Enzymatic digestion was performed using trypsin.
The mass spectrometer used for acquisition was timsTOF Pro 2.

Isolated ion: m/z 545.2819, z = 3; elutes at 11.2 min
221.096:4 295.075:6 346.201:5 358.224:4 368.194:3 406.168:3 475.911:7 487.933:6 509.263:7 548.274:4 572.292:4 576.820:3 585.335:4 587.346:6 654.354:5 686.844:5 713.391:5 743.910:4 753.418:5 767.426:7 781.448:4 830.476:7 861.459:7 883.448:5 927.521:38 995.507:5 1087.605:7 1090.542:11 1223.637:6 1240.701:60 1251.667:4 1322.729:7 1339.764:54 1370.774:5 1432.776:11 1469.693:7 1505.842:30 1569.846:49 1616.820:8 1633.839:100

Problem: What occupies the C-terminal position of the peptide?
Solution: Lysine, written K.

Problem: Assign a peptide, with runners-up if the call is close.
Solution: M(+15.99)M(+15.99)VANKPDKIQQAK (prob. 0.99)

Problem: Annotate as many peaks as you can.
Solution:
- 1633.839: prec
- 1240.701: y11
- 1339.764: y12
- 927.521: y8
- 830.476: y7
- 1322.729: y12-NH3
- 587.346: y5
- 295.075: b2
- 585.335: y10^2
- 743.910: y13^2
- 358.224: y6^2
- 576.820: y10-NH3^2

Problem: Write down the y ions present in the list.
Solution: y5, y6, y7, y8, y10, y11, y12 and y13.